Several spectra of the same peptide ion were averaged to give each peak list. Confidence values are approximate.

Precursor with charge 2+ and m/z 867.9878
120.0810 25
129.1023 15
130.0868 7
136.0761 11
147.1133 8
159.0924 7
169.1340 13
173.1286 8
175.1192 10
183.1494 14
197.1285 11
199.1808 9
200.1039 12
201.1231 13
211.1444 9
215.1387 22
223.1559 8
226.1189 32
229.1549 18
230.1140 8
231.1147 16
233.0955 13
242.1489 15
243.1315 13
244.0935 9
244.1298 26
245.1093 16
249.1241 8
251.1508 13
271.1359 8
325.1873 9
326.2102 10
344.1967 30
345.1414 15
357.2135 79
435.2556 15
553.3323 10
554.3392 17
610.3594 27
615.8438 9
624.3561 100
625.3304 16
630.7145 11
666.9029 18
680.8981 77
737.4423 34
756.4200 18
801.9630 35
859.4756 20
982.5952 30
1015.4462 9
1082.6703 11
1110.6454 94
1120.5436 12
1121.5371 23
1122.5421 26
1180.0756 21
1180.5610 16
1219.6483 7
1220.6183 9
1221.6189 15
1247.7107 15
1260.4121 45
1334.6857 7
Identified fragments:
625.3304  y5
756.4200  b7
435.2556  b8++
982.5952  b9
1110.6454  b10
1247.7107  b11
624.3561  b11++
680.8981  b12++
737.4423  b13++
801.9630  b14++
244.0935  y2-H2O
615.8438  b11-NH3++
859.4756  precursor-NH3++
Sequence: RAMLNGILLQHLLEN
Confidence: 0.99
Calculated monoisotopic mass: 1733.9611 Da | Intensity explained: 37% | Bonds covered: 8 of 14 | Source protein: DNA-binding transcriptional dual regulator NagC (nagC, P0AF20) | Taxon: Escherichia coli

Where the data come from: Species sampled: Escherichia coli. Fragmentation was done with HCD.